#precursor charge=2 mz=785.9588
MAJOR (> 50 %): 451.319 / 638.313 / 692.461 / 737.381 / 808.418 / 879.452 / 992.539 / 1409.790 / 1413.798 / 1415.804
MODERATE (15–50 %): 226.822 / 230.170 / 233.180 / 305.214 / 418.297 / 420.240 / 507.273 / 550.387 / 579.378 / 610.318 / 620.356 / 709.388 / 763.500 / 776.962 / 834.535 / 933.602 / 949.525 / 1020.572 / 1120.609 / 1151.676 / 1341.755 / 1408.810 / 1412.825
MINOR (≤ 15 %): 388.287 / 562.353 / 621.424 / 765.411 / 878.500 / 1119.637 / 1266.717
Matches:
#1 [TMTpro]-DSMVAALQK[TMTpro] - very high
PTMs: a TMTpro tag on the N-terminus and a TMTpro tag on K9 | Calculated mass: 1569.9046 Da | Share of listed intensity explained: 55% | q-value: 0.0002 | Protein match: Protease HtpX homolog (htpX, Q6MNG9) | Protein's organism: Bdellovibrio bacteriovorus | Neutral mass: 1569.903 Da
Ion assignments:
* 451.319 = y1
* 579.378 = y2
* 692.461 = y3
* 763.500 = y4
* 834.535 = y5
* 933.602 = y6
* 1151.676 = y8
* 420.240 = b1
* 507.273 = b2
* 638.313 = b3
* 737.381 = b4
* 808.418 = b5
* 879.452 = b6
* 992.539 = b7
* 562.353 = y2-NH3
* 610.318 = a3
* 709.388 = a4
* 305.214 = cleaved tag

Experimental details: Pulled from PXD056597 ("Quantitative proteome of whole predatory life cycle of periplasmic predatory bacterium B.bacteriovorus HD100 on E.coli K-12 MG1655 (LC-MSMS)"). The analysed material came from Bdellovibrio bacteriovorus HD100. Recorded for this sample: strain: HD100 and K-12 MG1655; material: cell pellet; genotype: wild type; medium: Ca/HEPES buffer. Digestion: trypsin. Run on Orbitrap Fusion Lumos.